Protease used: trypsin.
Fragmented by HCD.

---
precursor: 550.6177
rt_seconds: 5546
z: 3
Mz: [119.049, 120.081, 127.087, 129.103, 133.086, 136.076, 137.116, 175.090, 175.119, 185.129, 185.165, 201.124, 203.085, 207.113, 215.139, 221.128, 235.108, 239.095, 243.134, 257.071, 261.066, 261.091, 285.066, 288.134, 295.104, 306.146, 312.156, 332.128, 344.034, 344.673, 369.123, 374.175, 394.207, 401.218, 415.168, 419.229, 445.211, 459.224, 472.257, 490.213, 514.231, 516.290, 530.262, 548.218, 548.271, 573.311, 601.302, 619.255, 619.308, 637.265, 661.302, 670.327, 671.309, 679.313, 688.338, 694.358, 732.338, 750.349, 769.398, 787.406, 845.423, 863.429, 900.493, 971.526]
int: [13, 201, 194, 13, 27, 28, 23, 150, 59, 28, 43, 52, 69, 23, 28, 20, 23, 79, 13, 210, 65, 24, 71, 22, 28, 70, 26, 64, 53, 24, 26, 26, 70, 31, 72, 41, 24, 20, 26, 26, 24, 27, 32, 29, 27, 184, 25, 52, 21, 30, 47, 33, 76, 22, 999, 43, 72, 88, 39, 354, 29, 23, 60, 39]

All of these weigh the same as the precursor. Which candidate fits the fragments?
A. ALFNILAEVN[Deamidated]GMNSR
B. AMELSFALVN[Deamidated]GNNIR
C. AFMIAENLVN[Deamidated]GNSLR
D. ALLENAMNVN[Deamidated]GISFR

B. Matched b and y ions by option: 2 for A, 15 for B, 1 for C and 3 for D.

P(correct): 99%
Peak identities: 120.08 [imm. F] | 175.09 [a2] | 175.12 [y1] | 185.13 [int. AL] | 201.12 [int. LS] | 203.09 [b2] | 207.11 [int. SF-28] | 215.14 [int. EL-28] | 235.11 [int. SF] | 243.13 [int. EL] | 261.09 [int. ME] | 288.13 [int. SFA-18] | 306.15 [int. SFA] | 332.13 [b3] | 344.67 [y6(2+)] | 374.18 [int. MEL] | 394.21 [y7(2+)] | 419.23 [int. LSFA] | 445.21 [b4] | 514.23 [b5-18] | 516.29 [y4] | 573.31 [y5] | 661.30 [b6-18] | 671.31 [y6-17] | 679.31 [b6] | 688.34 [y6] | 732.34 [b7-18] | 750.35 [b7] | 787.41 [y7] | 845.42 [b8-18] | 863.43 [b8] | 900.49 [y8] | 971.53 [y9]